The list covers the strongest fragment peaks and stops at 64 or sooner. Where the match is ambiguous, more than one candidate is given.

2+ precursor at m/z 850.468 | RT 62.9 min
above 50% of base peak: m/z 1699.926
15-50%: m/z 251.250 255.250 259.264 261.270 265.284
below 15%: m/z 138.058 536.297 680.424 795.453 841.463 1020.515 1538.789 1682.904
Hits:
1. (tmtpro)-AC(cam)QQLDTQK(tmtpro) 0.90
Modified residues: a TMTpro tag on the N-terminus, carbamidomethylation on C2 and a TMTpro tag on K9 | Molecular formula: C59[13C]14H124N16[15N]4O23S | Neutral mass: 1698.921 Da
Marked peaks:
680.424 → y3
795.453 → y4
1020.515 → b6
841.463 → precursor-18^2
1699.926 → precursor

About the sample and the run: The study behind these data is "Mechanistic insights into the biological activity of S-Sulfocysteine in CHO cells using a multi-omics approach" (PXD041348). Origin (species): Cricetulus griseus. Sample conditions: run type: fraction series; strain: CHO-K1 GS; material: cells; extract: tryptic peptides, high pH reversed-phase fraction; fraction: fraction 2. The proteins underwent trypsin digestion. What were the spectra measured on? timsTOF Pro.